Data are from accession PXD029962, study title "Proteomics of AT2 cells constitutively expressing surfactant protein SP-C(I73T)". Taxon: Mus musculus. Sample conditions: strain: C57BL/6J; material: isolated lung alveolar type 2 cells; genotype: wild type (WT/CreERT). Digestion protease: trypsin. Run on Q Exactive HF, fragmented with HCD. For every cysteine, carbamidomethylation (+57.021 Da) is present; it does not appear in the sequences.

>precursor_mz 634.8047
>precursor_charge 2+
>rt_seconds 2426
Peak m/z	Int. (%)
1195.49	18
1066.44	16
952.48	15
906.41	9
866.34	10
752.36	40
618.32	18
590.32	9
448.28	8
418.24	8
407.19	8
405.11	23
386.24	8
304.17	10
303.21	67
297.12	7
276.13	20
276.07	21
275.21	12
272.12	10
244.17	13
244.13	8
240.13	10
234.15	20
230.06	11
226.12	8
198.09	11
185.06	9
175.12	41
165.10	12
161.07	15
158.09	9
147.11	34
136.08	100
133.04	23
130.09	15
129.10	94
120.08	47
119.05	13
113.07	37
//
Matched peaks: y1 = 147.11, y2 = 234.15, y4 = 448.28, y7 = 752.36, y9 = 952.48, y1-H2O = 129.10, y1-NH3 = 130.09, a2 = 161.07, immonium C(cam) = 133.04
First choice: GMQSLGSCTISK
Confidence: 0.90
Modified residues: only the fixed ones | Molecular formula: C50H89N15O19S2 | Calculated monoisotopic mass: 1267.5901 Da | Share of listed intensity explained: 31% | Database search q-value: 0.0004 | Protein: Dedicator of cytokinesis protein 1 (Dock1, Q8BUR4) | Residues: 588-599 | Observed mass: 1267.595 Da | Stretches of unproven order: G1-Q3, S4-L5, G6-C8, T9-I10